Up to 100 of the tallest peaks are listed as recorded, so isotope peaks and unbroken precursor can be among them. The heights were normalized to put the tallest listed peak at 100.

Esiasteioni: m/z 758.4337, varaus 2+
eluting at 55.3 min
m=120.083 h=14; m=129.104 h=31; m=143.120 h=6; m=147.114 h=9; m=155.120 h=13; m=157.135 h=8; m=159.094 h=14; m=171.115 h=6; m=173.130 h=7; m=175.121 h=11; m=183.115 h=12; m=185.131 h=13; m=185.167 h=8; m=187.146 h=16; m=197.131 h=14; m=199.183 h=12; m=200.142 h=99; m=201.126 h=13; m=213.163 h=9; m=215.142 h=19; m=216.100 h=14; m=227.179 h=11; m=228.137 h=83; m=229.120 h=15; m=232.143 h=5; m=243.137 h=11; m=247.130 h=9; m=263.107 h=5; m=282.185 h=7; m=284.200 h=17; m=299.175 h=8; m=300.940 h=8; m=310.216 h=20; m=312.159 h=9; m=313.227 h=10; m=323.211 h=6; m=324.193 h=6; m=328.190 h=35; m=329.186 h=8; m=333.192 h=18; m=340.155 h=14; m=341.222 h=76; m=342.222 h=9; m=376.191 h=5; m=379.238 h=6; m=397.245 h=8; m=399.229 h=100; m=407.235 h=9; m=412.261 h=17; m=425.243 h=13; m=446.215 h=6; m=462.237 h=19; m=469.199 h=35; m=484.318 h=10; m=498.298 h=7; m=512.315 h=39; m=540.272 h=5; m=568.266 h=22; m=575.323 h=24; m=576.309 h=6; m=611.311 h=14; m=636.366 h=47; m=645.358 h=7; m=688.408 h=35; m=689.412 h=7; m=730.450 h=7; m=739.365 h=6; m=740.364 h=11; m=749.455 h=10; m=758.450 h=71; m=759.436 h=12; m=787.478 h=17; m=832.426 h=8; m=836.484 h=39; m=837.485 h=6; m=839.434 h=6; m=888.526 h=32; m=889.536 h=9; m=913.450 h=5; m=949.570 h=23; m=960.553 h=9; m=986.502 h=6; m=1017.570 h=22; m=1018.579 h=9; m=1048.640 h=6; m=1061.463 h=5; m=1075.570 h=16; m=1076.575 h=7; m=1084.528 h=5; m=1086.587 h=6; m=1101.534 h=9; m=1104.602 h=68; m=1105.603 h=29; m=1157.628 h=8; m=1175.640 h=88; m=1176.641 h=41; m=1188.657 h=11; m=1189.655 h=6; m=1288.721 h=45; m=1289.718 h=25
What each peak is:
- y1, 175.121
- y2, 232.143
- y3, 333.192
- y4, 462.237
- y5, 575.323
- y6, 688.408
- y7, 787.478
- y8, 888.526
- y9, 1017.570
- y10, 1104.602
- y11, 1175.640
- y12, 1288.721
- b2, 228.137
- b3, 341.222
- b4, 412.261
- y10-H2O, 1086.587
- y11-H2O, 1157.628
- b3-H2O, 323.211
- b3-NH3, 324.193
- b6-NH3, 611.311
- a2, 200.142
- a3, 313.227
- internal LA-CO, 157.135
- internal TV-CO, 173.130
- internal TV-H2O, 183.115
- internal LA, 185.131
- internal VI-CO, 185.167
- internal LL-CO, 199.183
- internal TV, 201.126
- internal VI, 213.163
- internal LE-CO, 215.142
- internal LL, 227.179
- internal LE, 243.137
- y6 iso1, 689.412
- y8 iso1, 889.536
- y9 iso1, 1018.579
- y10 iso1, 1105.603
- y11 iso1, 1176.641
- y12 iso1, 1289.718
First choice: NLLASETVILETGR - 99%
Mass error: +14.8 ppm
Matched intensity: 51%
Bond coverage: 12 of 13
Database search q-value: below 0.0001
Precursor neutral mass: 1514.853 Da

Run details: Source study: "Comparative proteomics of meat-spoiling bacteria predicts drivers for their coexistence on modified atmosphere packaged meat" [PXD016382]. Recorded for this sample: material: bacterial cells; medium: meat simulation medium; time: exponential growth phase. For digestion, trypsin was used. The fragmentation method was HCD, and the measurements were made on Q Exactive HF-X.